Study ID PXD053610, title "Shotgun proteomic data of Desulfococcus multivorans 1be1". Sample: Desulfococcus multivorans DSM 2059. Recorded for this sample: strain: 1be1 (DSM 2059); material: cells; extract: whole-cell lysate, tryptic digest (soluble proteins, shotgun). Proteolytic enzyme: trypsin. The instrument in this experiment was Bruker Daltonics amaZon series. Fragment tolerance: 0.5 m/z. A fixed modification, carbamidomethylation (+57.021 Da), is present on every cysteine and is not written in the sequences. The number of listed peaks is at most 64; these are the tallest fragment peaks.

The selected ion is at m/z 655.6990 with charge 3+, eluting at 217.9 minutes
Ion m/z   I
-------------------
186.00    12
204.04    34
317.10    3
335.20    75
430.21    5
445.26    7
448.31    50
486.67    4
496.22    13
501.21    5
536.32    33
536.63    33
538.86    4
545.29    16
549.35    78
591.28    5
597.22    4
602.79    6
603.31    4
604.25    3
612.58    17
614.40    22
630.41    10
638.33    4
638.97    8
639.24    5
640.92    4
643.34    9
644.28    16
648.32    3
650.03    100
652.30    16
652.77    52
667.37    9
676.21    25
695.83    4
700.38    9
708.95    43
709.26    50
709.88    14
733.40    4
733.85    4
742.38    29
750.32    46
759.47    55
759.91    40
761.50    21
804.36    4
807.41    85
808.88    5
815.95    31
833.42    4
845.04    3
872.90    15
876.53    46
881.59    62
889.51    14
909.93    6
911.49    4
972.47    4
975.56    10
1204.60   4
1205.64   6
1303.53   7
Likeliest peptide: VSNEALQFTVDVLTLMGK (0.99)
Modifications: none; Calculated mass: 1964.0289 Da; Protein: 3-hydroxyacyl-CoA dehydrogenase NAD-binding protein (dsmv_3638, S7T603); Residues: 168-185; Taxon: Desulfococcus multivorans; Neutral mass: 1964.075 Da
Assignments:
204.04,y(2)+ +GK
335.20,y(3)+ +M
448.31,y(4)+ +L
549.35,y(5)+ +T
761.50,y(7)+ +VL
876.53,y(8)+ +D
975.56,y(9)+ +V
538.86,y(10)++ +T
612.58,y(11)++ +F
676.21,y(12)++ +Q
430.21,b(4)+
501.21,b(5)+ +A
614.40,b(6)+ +L
742.38,b(7)+ +Q
889.51,b(8)+ +F
496.22,b(9)++ +T
545.29,b(10)++ +V
1204.60,b(11)+ +D
602.79,b(11)++
652.77,b(12)++ +V
709.26,b(13)++ +L
759.47,b(14)++ +T
815.95,b(15)++ +L
881.59,b(16)++ +M
909.93,b(17)++ +G
667.37,y(12)-H2O++
972.47,b(9)-H2O+
536.32,b(10)-H2O++
643.34,b(12)-H2O++
650.03,precursor-H2O+++